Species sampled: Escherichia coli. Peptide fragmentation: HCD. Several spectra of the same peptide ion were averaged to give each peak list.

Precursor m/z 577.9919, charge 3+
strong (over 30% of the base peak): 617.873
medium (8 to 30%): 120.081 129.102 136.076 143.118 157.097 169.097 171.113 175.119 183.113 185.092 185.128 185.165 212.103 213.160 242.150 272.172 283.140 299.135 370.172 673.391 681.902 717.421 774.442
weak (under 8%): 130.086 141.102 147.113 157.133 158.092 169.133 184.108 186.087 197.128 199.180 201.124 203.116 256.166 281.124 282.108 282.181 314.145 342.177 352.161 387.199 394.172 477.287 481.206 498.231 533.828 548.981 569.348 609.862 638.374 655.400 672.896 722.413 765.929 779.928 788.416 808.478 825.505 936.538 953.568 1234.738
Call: SPNAQPALQAVINRPR
ID confidence: firm
Next best: none found
Chemical formula: C74H126N26O22
Explained intensity: 80%
Protein: Type I restriction enzyme EcoKI endonuclease subunit (hsdR, P08956)
Location: 1018-1033
Ion assignments: 141.10 [int. PA-28], 143.12 [int. AV-28], 157.10 [a2], 157.13 [int. AL-28], 158.09 [y1-17], 169.10 [int. PA], 171.11 [int. AV], 175.12 [y1], 184.11 [int. PN-28], 185.09 [b2], 185.13 [int. AL], 185.17 [int. VI-28], 186.09 [int. NA], 212.10 [int. PN], 213.16 [int. VI], 242.15 [int. LQ], 272.17 [y2], 281.12 [b3-18], 282.11 [b3-17], 282.18 [int. PAL], 283.14 [int. PNA], 299.14 [b3], 314.15 [int. NAQ], 342.18 [a4], 352.16 [b4-18], 370.17 [b4], 477.29 [y8(2+)], 481.21 [b5-17], 498.23 [b5], 533.83 [y9(2+)], 548.98 [y15(3+)], 569.35 [y10(2+)], 617.87 [y11(2+)], 638.37 [y5-17], 655.40 [y5], 673.39 [y12-17(2+)], 681.90 [y12(2+)], 717.42 [y13(2+)], 765.93 [y14-17(2+)], 774.44 [y14(2+)], 808.48 [y7-17], 825.51 [y7], 936.54 [y8-17], 953.57 [y8], 1234.74 [y11]